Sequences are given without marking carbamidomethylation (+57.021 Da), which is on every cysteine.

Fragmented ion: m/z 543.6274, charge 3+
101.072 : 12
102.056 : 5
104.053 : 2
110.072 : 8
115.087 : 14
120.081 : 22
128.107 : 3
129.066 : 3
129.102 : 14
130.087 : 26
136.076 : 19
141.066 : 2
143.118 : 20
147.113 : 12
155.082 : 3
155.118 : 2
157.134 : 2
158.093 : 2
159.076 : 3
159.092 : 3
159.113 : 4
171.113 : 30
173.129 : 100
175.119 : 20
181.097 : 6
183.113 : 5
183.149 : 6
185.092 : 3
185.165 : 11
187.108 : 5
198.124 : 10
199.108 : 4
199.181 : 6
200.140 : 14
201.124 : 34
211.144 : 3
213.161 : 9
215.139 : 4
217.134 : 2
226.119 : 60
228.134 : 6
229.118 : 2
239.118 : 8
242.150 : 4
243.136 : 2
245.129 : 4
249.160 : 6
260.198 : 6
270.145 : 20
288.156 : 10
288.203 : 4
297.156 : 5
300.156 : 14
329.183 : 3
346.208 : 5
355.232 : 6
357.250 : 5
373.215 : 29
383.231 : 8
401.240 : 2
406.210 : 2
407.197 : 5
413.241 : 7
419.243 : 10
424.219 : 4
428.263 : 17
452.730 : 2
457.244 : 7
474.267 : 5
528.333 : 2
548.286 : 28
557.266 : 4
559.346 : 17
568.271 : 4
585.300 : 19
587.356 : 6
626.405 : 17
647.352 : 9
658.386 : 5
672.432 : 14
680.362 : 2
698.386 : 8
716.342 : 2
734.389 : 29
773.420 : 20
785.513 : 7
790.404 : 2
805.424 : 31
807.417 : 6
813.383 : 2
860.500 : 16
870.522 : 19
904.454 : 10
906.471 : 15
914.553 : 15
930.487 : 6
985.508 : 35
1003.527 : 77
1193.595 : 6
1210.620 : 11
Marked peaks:
175.12	y1
288.20	y2
419.24	y3
548.29	y4
647.35	y5
734.39	y6
805.42	y7
906.47	y8
1003.53	y9
201.12	b2
288.16	b3
401.24	b4
158.09	y1-NH3
985.51	y9-H2O
183.11	b2-H2O
270.15	b3-H2O
383.23	b4-H2O
1193.60	b12-NH3
173.13	a2
424.22	internal PQPT
101.07	Q immonium
102.06	E immonium
104.05	M immonium
Possible peptides:
#1 SLSLPQPTASVEMLR (prob. 99%)
Modified residues: none
Calculated monoisotopic mass: 1627.8603 Da
Error: +0.0 ppm
Intensity explained: 40%
Bonds covered: 12 of 14
Source protein: U-box domain-containing protein (Tb03.25B21.20, Q57XK6)
Organism: Trypanosoma brucei
Neutral mass: 1627.860 Da

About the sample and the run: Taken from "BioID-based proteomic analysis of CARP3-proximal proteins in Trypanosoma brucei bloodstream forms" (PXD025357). Sample from Trypanosoma brucei. Proteins were proteolysed with trypsin. The data come from Q Exactive. Charge deconvolution was applied to those fragments whose charge was readable.